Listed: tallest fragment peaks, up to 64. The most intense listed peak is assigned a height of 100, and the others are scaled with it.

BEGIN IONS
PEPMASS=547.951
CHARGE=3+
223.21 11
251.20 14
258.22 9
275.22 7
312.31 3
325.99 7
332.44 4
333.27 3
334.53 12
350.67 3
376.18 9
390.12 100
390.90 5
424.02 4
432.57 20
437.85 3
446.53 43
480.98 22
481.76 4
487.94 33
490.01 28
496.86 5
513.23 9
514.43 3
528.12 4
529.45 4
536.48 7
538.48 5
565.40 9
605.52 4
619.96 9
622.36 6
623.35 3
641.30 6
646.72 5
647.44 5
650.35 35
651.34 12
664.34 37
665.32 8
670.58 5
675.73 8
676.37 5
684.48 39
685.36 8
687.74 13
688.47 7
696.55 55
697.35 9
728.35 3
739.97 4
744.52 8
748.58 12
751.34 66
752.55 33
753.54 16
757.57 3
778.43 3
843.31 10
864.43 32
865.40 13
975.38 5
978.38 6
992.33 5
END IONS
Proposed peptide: HIVYHQISPYEQK [0.99]
Mods: none
From protein: Cytochrome b-c1 complex subunit 8 (BEMITA_LOCUS290, A0A9N9ZW51)
Residues the ladder does not order: H1-I2, V3-Y4
Annotation: {"390.12": "b6 2+", "751.34": "y6", "696.55": "y11 2+", "446.53": "b7 2+", "684.48": "b11 2+", "664.34": "y5", "650.35": "b5", "487.94": "y8-H2O 2+", "864.43": "y7", "490.01": "b8 2+", "480.98": "b8-H2O 2+", "432.57": "y7 2+", "251.20": "b2", "865.40": "y7 isotope", "748.58": "b12 2+", "651.34": "b5 isotope", "223.21": "a2", "376.18": "y6 2+", "513.23": "b4", "619.96": "b10 2+", "258.22": "y2-NH3", "565.40": "y9 2+", "665.32": "y5 isotope", "275.22": "y2", "622.36": "a5", "538.48": "b9 2+", "496.86": "y8 2+", "778.43": "b6"}

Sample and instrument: Sample source (organism): Bemisia tabaci. Experimental condition: material: whole adult insects; medium: cotton seedlings. Digested with trypsin. Which instrument? LTQ Orbitrap Velos. Fragments were measured at unit resolution, so match them within 0.5 m/z.